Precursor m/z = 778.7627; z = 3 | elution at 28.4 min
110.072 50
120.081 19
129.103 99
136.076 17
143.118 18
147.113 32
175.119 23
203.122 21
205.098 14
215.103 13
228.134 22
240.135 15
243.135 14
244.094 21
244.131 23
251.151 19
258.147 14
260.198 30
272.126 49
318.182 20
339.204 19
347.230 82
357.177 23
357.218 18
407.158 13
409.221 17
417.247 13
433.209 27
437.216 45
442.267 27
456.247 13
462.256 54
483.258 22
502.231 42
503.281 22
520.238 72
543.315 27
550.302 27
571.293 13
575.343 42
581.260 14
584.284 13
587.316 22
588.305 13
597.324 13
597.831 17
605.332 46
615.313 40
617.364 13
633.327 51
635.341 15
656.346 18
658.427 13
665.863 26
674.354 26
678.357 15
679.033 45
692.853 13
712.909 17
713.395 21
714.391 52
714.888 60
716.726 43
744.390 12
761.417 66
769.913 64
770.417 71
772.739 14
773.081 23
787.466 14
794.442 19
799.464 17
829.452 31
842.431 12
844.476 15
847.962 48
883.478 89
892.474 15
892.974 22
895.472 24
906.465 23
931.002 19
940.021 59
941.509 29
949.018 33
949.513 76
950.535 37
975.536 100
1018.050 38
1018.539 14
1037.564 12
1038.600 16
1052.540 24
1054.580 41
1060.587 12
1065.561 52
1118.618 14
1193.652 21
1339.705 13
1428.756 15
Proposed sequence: VDGIAIAGVAQGPKDIPDTVAQAK
ID confidence: 0.99
Formula: C102H172N28O34 | Monoisotopic mass: 2333.2591 Da | Explained intensity: 27% | Cleavages seen: 11 of 23 | Taxon: Methanococcus maripaludis | Precursor neutral mass: 2333.266 Da | Order taken from the database: V1-D2, G8-V9, A10-I16, P17-D18, T19-V20, A21-A23
Annotated peaks:
y1-H2O 129.103
y1 147.113
b2 215.103
internal AGV 228.134
a3 244.131
b3 272.126
internal DGIA 357.177
y4 417.247
b5 456.247
y6 617.364
y15 2+ 769.913
y15 2+ 13C 770.417
precursor-NH3 3+ 773.081
y8 829.452
y17 2+ 847.962
y18 2+ 883.478
y19-H2O 2+ 931.002
y19 2+ 940.021
y20 2+ 975.536
y22 2+ 1060.587

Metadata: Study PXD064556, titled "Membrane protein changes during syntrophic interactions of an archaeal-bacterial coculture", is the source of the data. Species listed for the study: Nitratidesulfovibrio vulgaris str. Hildenborough and Methanococcus maripaludis S2. Experimental condition: treatment: monoculture; material: whole cells; medium: CCMA medium, anaerobic, 37 °C; time: stationary phase. The proteins were cleaved with trypsin. Run on Orbitrap Exploris 480, fragmented with HCD.